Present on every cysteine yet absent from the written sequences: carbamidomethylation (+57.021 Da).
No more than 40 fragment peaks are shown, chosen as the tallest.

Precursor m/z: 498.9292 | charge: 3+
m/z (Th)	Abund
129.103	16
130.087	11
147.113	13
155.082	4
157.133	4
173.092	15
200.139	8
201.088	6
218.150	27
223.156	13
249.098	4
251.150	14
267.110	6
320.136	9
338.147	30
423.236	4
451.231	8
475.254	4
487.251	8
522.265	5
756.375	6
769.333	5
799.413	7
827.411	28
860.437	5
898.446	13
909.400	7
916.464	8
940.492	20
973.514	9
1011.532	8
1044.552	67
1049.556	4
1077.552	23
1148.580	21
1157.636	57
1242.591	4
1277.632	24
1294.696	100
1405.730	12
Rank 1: AEHLALERPMEAK - 99%
Modified residues: none | Molecular formula: C64H107N19O20S | Monoisotopic mass: 1493.7660 Da | Matched intensity: 76% | Backbone bonds with an ion: 9 of 12 | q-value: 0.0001 | Species: Trichoplusia ni | Neutral mass: 1493.766 Da
Peak identities: 129.103 = y1-18; 130.087 = y1-17; 147.113 = y1; 173.092 = a2; 200.139 = y2-18; 201.088 = b2; 218.150 = y2; 223.156 = internal HL-28; 249.098 = internal EH-18; 251.150 = internal HL; 267.110 = internal EH; 320.136 = b3-18; 338.147 = b3; 423.236 = a4; 451.231 = b4; 475.254 = y12^3+; 522.265 = b5; 860.437 = y7; 973.514 = y8; 1044.552 = y9; 1148.580 = b10; 1157.636 = y10; 1277.632 = b11; 1294.696 = y11; 1405.730 = y12-18

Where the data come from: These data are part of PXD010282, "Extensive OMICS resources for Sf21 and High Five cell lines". Species listed for the study: Spodoptera frugiperda and Trichoplusia ni. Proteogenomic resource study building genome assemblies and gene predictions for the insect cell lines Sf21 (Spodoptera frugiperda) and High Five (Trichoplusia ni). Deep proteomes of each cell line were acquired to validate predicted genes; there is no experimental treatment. Conditions of this sample: strain: High Five; material: cells; extract: tryptic peptides, high pH reversed-phase prefractionated; method: MaxQuant Andromeda peak list, HCD FTMS. The digestion used trypsin. Note that fragments of known charge are reported as if singly charged.